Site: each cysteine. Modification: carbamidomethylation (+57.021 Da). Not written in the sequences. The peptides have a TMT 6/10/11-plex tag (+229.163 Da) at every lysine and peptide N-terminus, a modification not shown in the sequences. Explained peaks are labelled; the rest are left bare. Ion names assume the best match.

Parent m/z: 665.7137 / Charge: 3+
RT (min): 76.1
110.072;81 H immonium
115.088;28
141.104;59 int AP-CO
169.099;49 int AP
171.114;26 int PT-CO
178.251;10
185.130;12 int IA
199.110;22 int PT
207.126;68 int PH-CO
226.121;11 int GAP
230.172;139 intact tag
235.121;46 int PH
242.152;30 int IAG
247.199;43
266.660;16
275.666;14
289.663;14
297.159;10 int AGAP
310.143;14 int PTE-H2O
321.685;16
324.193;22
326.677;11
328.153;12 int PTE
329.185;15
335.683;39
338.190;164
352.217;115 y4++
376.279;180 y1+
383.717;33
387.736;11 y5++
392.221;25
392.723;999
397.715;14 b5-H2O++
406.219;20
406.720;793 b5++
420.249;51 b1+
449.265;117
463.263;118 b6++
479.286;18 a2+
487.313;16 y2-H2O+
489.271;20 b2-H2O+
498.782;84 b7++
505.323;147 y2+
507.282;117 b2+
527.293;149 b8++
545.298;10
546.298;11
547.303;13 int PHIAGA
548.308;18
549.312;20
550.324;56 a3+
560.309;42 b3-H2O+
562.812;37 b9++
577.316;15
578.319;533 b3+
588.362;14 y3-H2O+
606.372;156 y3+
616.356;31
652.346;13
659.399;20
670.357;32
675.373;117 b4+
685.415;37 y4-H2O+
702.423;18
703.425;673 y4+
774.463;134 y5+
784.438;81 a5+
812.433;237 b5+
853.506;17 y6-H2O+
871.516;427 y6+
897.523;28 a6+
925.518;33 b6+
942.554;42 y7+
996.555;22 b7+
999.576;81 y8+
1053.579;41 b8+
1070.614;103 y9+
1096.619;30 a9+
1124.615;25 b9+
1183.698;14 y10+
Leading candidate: W(kyn)SAPHIAGAPAPTEK
ID confidence: fairly confident, 90%
Lower-ranked matches: none
Modifications: oxidation to kynurenine on W1
Elemental formula: C85[13C]8H145N21[15N]2O25
Mass error: +10.1 ppm
Intensity explained: 75%
Bond coverage: 14 of 14
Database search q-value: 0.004
Source protein: Nitrate reductase gamma subunit (Dhaf_0248, B8G0P7)

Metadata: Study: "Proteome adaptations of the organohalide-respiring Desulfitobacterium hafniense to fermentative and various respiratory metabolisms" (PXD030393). Sample species: Desulfitobacterium hafniense DCB-2. The sample: strain: DCB-2; material: cells; extract: OFF-Gel peptide fraction; fraction: 09. Proteolysis: trypsin. Spectra from Orbitrap Fusion Lumos, fragmentation method HCD.